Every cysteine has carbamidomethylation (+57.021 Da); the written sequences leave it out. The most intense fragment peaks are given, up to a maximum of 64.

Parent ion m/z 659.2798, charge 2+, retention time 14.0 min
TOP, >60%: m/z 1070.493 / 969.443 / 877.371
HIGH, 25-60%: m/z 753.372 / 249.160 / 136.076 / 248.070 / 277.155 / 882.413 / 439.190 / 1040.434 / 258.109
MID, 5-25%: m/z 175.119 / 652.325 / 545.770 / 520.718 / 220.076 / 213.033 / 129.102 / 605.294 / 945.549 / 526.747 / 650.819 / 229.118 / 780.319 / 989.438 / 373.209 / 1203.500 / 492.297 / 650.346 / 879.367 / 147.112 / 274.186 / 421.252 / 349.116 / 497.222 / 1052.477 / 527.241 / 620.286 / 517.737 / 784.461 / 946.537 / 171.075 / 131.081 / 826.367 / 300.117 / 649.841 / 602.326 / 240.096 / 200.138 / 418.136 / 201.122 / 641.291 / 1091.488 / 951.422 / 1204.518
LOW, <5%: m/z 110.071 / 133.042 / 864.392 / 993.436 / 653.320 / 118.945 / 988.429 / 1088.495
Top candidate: SCTSETCAFVR
Confidence: confident
Mods: only the fixed ones
Elemental formula: C52H84N16O20S2
Calculated mass: 1316.5489 Da
Matched intensity: 43%
Bond coverage: 9 of 10
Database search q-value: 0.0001
Precursor neutral mass: 1316.545 Da
Stretches of unproven order: S1-C2
Ions assigned:
1070.493	y_9
969.443	y_8
753.372	y_6
248.070	b_2
882.413	y_7
175.119	y_1
652.325	y_5
220.076	a_2
526.747	y_9-H2O++
492.297	y_4
274.186	y_2
421.252	y_3
349.116	b_3
1052.477	y_9-H2O
527.241	y_9-NH3++
418.136	b_4-H2O
951.422	y_8-H2O
133.042	imm. C(cam)
864.392	y_7-H2O

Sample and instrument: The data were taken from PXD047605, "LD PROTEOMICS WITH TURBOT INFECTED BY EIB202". Sampled organism(s): Scophthalmus maximus. Sample details: material: liver lipid droplets; time: 48 hours post-injection; treatment: PBS injection (control). Proteolysis: trypsin. Peptides were fragmented with HCD and the spectra were recorded on Q Exactive HF.